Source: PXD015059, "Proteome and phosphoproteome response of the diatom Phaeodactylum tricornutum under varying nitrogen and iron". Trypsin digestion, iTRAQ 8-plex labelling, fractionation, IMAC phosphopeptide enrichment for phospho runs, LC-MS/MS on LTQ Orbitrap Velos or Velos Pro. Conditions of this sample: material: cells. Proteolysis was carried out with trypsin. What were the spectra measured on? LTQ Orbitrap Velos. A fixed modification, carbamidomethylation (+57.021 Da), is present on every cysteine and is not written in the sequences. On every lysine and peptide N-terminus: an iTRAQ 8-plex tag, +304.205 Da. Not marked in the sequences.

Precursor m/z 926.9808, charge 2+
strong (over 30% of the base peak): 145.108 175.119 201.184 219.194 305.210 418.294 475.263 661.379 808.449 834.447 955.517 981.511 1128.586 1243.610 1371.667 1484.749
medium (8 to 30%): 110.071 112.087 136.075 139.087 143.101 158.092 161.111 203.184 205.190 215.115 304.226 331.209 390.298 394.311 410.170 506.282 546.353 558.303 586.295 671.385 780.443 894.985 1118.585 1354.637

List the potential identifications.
{"LQDFFYLM[Oxidation]GSVGR": 0.99}

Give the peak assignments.
mz,ion
175.119,y1
331.209,y3
475.263,y5
418.294,b1
546.353,b2
661.379,b3
808.449,b4
955.517,b5
1118.585,b6
158.092,y1-NH3
215.115,y2-NH3
671.385,y7-CH4SO
834.447,y8-CH4SO
981.511,y9-CH4SO
1128.586,y10-CH4SO
1243.610,y11-CH4SO
1371.667,y12-CH4SO
390.298,a1
894.985,precursor-CH4SO²⁺
410.170,int DFF
112.087,imm. R-NH3
136.075,imm. Y
305.210,cleaved tag

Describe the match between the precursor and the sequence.
Using the theoretical m/z of 926.9821, one obtains an error of -1.4 ppm.

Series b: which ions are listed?
b1, b2, b3, b4, b5 and b6.

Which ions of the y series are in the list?
y1, y3 and y5.

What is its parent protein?
Aminopeptidase (PHATRDRAFT_29758, B7G824), residues 784 to 796.